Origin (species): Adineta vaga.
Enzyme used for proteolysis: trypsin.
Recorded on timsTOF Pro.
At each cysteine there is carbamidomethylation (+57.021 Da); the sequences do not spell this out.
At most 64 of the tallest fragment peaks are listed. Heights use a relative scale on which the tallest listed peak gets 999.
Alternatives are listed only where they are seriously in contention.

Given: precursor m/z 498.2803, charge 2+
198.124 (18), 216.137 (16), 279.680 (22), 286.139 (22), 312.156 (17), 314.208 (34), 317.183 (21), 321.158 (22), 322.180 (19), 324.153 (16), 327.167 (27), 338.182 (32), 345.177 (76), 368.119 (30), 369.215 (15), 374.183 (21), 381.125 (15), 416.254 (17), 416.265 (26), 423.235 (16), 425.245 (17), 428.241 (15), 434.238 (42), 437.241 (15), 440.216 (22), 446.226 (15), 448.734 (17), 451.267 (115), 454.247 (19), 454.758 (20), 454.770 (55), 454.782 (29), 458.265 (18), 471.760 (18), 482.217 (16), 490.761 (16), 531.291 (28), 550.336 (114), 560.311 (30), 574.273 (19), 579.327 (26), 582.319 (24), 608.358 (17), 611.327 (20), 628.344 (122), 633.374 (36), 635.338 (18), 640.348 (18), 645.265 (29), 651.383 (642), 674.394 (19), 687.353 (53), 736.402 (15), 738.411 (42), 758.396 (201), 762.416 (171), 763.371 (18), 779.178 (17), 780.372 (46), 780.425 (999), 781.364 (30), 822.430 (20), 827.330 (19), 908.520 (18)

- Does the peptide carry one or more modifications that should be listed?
  No, none to report.

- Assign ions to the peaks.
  {"198.124": "b2-H2O", "216.137": "b2", "314.208": "int TVL", "317.183": "a3", "321.158": "y2-NH3", "327.167": "b3-H2O", "338.182": "y2", "345.177": "b3", "434.238": "y3-NH3", "446.226": "b4", "451.267": "y3", "550.336": "y4", "633.374": "y5-H2O", "651.383": "y5", "762.416": "y6-H2O", "780.425": "y6", "908.520": "y7"}

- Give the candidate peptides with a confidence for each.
    SKETVLYR (firm, 99%)

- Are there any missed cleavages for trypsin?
  Cleavage was missed after K2, for a total of 1.